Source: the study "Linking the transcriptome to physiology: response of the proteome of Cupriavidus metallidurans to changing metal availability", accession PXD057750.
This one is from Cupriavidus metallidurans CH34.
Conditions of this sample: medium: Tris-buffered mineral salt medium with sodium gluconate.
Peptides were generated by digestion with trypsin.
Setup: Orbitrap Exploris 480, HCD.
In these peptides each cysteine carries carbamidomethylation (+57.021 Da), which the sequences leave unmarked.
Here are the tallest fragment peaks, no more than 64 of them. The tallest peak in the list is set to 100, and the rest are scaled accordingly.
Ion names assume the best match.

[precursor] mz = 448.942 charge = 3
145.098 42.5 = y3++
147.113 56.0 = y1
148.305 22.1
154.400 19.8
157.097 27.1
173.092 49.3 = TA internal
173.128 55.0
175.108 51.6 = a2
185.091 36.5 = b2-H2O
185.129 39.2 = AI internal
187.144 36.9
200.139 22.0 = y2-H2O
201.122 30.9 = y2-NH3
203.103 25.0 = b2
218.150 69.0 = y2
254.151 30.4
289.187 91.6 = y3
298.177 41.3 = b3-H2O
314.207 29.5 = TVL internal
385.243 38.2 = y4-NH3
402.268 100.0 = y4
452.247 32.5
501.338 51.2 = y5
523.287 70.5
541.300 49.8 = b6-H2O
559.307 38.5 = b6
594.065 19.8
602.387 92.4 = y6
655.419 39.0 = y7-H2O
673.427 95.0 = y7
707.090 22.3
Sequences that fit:
1. TTLTAAIATVLAAK [99%]
Modifications: none
Chemical formula: C60H109N15O19
Calculated monoisotopic mass: 1343.8024 Da
Explained intensity: 76%
Backbone bonds with an ion: 9 of 13
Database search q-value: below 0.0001
Protein's organism: Cupriavidus metallidurans